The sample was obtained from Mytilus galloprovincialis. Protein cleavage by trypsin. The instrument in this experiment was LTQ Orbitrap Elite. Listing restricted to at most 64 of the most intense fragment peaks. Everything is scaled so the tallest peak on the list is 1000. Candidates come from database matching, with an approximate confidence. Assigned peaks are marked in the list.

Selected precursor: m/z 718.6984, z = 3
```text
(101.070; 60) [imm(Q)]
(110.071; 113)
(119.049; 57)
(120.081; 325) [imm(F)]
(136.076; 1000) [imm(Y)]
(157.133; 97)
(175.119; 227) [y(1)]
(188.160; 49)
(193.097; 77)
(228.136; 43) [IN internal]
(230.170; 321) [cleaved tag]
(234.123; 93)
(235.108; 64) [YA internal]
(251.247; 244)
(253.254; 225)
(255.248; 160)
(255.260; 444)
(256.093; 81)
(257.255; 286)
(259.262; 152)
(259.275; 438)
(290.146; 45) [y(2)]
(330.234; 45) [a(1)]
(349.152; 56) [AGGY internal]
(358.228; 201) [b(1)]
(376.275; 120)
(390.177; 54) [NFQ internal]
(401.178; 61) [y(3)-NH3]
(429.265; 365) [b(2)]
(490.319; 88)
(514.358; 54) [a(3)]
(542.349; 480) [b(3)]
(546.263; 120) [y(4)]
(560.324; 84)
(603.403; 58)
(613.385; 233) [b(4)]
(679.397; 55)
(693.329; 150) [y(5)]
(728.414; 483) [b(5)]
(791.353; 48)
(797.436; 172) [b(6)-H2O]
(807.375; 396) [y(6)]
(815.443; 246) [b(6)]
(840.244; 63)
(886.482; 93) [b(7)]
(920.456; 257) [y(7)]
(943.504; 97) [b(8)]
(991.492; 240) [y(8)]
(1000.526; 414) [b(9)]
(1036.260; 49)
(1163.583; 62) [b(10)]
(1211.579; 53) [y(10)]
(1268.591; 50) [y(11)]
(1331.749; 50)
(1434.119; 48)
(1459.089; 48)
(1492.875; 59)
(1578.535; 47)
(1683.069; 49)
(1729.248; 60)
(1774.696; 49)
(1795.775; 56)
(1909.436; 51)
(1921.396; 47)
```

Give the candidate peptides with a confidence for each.
[TMT6plex]-QALADSAGGYAINFQQDR
Estimated confidence: 0.99

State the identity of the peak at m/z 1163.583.
mz=1163.583; ion=b(10); description=the first 10 residues (QALADSAGGY), charge 1+